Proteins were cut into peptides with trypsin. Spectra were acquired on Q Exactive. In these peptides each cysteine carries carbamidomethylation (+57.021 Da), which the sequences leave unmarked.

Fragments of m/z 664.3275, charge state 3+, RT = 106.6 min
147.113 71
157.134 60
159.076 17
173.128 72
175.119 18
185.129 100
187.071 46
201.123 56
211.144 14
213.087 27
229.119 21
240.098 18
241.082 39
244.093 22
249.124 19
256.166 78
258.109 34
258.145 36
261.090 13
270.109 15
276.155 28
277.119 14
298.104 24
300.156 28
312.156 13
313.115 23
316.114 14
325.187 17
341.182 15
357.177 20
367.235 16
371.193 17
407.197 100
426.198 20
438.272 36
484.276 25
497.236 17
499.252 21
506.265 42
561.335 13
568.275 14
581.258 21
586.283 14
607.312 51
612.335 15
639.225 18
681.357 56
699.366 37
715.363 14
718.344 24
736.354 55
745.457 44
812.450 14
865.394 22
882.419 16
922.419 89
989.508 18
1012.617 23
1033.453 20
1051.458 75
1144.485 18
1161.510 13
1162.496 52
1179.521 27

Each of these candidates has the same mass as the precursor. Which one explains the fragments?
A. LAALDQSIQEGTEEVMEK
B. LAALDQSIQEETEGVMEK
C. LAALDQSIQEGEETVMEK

Answer: C
Count of matched b and y ions: 14 for A, 13 for B and 16 for C.

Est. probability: 0.99
Peak labels: y1 (147.113), a2 (157.134), internal-EG-CO (159.076), internal-SI-CO (173.128), b2 (185.129), internal-EG (187.071), internal-SI (201.123), internal-LD (229.119), internal-QE-H2O (240.098), internal-DQ (244.093), b3 (256.166), internal-QE (258.109), y2-H2O (258.145), internal-ME (261.090), y2 (276.155), internal-EGE-H2O (298.104), internal-ALD (300.156), internal-EGE (316.114), internal-LDQ (357.177), internal-IQE (371.193), y3 (407.197), b5 (484.276), y4 (506.265), y10-H2O++ (581.258), y5 (607.312), b6 (612.335), b7-H2O (681.357), b7 (699.366), y6-H2O (718.344), y6 (736.354), b8 (812.450), y7 (865.394), y8 (922.419), y9-H2O (1033.453), y9 (1051.458), y10-H2O (1161.510), y10-NH3 (1162.496), y10 (1179.521)